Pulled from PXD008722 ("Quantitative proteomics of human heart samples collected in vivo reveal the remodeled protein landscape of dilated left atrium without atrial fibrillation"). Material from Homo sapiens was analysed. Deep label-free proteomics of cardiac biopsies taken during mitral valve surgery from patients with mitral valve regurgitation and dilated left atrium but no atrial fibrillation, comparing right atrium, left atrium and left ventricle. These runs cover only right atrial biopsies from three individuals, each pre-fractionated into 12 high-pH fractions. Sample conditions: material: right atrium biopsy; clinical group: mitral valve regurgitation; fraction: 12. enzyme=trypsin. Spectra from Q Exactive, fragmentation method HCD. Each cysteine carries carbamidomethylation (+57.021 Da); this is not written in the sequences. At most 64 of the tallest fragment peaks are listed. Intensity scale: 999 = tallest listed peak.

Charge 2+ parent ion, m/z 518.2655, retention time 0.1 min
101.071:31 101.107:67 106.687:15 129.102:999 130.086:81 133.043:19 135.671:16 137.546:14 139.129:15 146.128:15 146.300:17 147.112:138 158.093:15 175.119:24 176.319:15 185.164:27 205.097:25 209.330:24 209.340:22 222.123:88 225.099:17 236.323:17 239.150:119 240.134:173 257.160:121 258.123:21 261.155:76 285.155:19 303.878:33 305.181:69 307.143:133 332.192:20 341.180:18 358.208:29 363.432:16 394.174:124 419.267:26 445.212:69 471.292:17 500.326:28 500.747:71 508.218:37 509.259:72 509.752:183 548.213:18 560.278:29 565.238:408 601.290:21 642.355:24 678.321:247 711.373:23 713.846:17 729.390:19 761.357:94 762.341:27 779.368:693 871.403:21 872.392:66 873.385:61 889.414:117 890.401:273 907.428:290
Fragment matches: {"y1 +K": 147.112, "y2 +C": 307.143, "y3 +S": 394.174, "y4 +N": 508.218, "y5 +G": 565.238, "y6 +I": 678.321, "y7 +T": 779.368, "y8 +Q": 907.428, "b2 +KQ": 257.160, "b3 +T": 358.208, "b4 +I": 471.292, "b6 +GN": 642.355, "b7 +S": 729.390, "b8 +C": 889.414, "b8^2": 445.212, "y1-H2O": 129.102, "y1-NH3": 130.086, "y5-NH3": 548.213, "y7-H2O": 761.357, "y7-NH3": 762.341, "y8-NH3": 890.401, "b2-H2O": 239.150, "b2-NH3": 240.134, "b3-NH3": 341.180, "b7-H2O": 711.373, "b8-H2O": 871.403, "b8-NH3": 872.392, "a1": 101.107, "p-H2O^2": 509.259, "p-NH3^2": 509.752, "internal IGN": 285.155, "imm(Q)": 101.071, "imm(C(cam))": 133.043}
Candidate sequences: {"KQTIGNSCK": "firm, 99%"}
PTMs: only the fixed ones | Theoretical neutral mass: 1034.5179 Da | Precursor error: -1.4 ppm | Cleavages seen: 8 of 8 | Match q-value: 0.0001 | Protein: Eukaryotic translation initiation factor 5 (EIF5, P55010) | Protein's organism: Homo sapiens | Observed mass: 1034.516 Da | Order not fixed by the main ion series: none